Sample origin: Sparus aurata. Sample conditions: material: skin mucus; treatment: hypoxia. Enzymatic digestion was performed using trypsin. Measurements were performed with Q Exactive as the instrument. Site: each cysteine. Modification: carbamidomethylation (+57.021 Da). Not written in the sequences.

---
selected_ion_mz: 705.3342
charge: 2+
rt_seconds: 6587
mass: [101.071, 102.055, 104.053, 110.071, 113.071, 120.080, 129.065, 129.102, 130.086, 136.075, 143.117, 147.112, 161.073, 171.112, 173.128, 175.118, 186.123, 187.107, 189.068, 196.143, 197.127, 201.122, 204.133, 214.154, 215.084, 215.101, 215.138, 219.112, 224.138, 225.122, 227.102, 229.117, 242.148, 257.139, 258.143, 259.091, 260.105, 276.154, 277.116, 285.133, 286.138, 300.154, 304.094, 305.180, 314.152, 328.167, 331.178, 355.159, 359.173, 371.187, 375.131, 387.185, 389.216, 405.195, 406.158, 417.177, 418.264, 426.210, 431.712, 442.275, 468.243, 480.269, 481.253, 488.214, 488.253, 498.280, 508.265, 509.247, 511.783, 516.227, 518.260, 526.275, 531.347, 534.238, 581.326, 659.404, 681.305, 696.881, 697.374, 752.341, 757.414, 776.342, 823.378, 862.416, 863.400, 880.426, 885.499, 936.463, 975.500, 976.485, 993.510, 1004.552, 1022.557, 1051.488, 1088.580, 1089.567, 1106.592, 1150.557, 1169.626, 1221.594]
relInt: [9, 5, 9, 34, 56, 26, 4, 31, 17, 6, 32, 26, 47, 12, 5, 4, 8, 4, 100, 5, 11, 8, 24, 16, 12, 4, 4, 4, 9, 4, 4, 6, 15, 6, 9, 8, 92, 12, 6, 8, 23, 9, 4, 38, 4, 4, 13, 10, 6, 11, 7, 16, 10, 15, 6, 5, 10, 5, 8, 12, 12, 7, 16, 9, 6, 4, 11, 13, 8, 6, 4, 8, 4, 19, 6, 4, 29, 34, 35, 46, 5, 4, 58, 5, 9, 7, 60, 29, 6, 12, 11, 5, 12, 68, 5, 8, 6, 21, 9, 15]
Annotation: 147.11 y(1) +K | 276.15 y(2) +E | 405.20 y(3) +E | 534.24 y(4) +E | 681.31 y(5) +F | 752.34 y(6) +A | 823.38 y(7) +A | 936.46 y(8) +L | 1051.49 y(9) +D | 1150.56 y(10) +V | 1221.59 y(11) +A | 189.07 b(2) +GM | 260.11 b(3) +A | 359.17 b(4) +V | 129.10 y(1)-H2O | 130.09 y(1)-NH3 | 258.14 y(2)-H2O | 387.19 y(3)-H2O | 516.23 y(4)-H2O | 161.07 a(2) | 331.18 a(4) | 143.12 int AV-CO | 171.11 int AV | 187.11 int VD-CO | 201.12 int DL-CO | 215.10 int VD | 219.11 int AF | 229.12 int DL | 259.09 int EE | 277.12 int FE | 286.14 int AVD | 300.15 int DLA | 371.19 int DLAA | 406.16 int FEE | 417.18 int MAVD | 102.06 immonium E | 104.05 immonium M | 120.08 immonium F
Hits:
1. GMAVDLAAFEEEK, probability 99%
Chemical formula: C61H96N14O22S | Calculated mass: 1408.6544 Da | Backbone bonds with an ion: 11 of 12 | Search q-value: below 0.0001 | Source protein: Alanine--tRNA ligase (AARS, A0A671VHR4)
Probably co-isolated: QLFHPEQLITGK (2+, m/z 705.89): 204.13 y(2) | 242.15 b(2) | 305.18 y(3) | 389.22 b(3) | 418.26 y(4) | 526.28 b(4) | 531.35 y(5) | 659.40 y(6) | 880.43 b(7) | 885.50 y(8) | 993.51 b(8) | 1022.56 y(9) | 1106.59 b(9) | 1169.63 y(10)